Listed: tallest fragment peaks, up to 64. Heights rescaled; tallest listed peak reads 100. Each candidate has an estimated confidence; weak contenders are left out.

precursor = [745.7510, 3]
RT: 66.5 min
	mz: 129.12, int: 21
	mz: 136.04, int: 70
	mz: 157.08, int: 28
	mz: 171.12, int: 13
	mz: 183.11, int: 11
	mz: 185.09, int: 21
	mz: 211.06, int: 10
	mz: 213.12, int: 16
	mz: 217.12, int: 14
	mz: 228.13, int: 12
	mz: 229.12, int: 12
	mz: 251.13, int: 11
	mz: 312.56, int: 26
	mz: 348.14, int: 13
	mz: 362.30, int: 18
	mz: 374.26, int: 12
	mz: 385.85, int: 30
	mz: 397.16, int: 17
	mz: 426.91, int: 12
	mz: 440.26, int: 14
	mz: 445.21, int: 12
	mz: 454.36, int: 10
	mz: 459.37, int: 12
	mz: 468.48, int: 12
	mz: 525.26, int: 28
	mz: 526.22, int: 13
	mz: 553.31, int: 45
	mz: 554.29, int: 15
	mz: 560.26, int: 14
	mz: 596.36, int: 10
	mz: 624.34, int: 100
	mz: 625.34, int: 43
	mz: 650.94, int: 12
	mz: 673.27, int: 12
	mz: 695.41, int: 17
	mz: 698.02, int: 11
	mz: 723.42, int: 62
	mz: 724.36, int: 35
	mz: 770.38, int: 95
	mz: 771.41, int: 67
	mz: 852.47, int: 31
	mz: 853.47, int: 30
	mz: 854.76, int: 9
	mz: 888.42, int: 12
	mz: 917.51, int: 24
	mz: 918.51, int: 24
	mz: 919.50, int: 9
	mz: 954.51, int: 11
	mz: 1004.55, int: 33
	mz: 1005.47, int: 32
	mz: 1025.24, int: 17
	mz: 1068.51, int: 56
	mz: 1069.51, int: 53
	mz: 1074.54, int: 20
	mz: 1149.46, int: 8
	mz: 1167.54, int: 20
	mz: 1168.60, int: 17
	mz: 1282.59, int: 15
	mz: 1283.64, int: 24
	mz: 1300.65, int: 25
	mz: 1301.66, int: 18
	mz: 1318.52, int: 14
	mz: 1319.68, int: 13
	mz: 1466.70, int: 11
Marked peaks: 136.04: immonium Y, 185.09: b3++, 228.13: a2+ or y2-H2O+, 229.12: y2-NH3+, 312.56: b6++, 362.30: b7++, 374.26: y3+, 385.85: y7++, 426.91: b8++, 440.26: b4+, 459.37: y8++, 553.31: b5+, 554.29: b5+ isotope, 560.26: y5+, 596.36: a6+, 624.34: b6+, 625.34: b6+ isotope, 650.94: b12-H2O++, 673.27: y6+, 695.41: a7+, 723.42: b7+, 724.36: b7+ isotope, 770.38: y7+, 852.47: b8+, 917.51: y8+, 1004.55: y9+, 1068.51: b10+, 1167.54: y10+, 1168.60: y10+ isotope, 1282.59: y11+, 1300.65: b12-H2O+, 1301.66: b12-H2O+ isotope, 1318.52: b12+, 1319.68: b12+ isotope
Peptide matches:
* RVLAIAVETDYSFPLADKVK | 0.99
Modified residues: none
Theoretical neutral mass: 2234.2311 Da
Bond coverage: 14 of 19
Stretches of unproven order: R1-L3, A16-D17, K18-K20

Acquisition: The sample originates from Xenopus laevis. Sample details: material: egg extract; extract: biotinylated H3.3 N-terminal tail peptide pull-down, streptavidin beads. Cleavage enzyme: trypsin. MS2 spectra: HCD, acquired on Orbitrap Fusion. Low-resolution MS/MS; allow 0.5 m/z on fragment masses.